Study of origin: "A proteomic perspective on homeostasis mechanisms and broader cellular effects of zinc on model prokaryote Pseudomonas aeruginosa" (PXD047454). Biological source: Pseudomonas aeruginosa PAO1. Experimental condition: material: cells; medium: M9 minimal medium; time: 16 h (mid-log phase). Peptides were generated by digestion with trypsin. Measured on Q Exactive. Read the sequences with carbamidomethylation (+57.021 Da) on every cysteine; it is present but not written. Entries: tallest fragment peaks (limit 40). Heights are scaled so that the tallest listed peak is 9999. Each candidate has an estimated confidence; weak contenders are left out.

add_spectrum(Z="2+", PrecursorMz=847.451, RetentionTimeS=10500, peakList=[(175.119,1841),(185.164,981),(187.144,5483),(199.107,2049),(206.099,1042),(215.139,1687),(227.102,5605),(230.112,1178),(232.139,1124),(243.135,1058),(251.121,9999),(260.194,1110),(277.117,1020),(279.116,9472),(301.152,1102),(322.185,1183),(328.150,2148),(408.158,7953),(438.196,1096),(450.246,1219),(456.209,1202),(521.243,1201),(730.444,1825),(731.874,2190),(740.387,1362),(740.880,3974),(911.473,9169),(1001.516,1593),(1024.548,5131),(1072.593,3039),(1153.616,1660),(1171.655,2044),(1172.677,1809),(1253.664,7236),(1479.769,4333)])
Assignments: 175.119 y1; 322.185 y2; 450.246 y3; 911.473 y7; 1024.548 y8; 1253.664 y10; 1479.769 y12; 740.387 y12++; 215.139 b2; 731.874 y12-NH3++; 187.144 a2; 328.150 internal-PET; 456.209 internal-PETQ
Sequence: TLPETQLSNFIQFR - 99%
Calculated monoisotopic mass: 1692.8835 Da | Bond coverage: 7 of 13 | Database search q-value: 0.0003 | Organism: Pseudomonas aeruginosa | Precursor neutral mass: 1692.887 Da | Order taken from the database: T1-L2, P3-E4, T5-Q6, S8-I11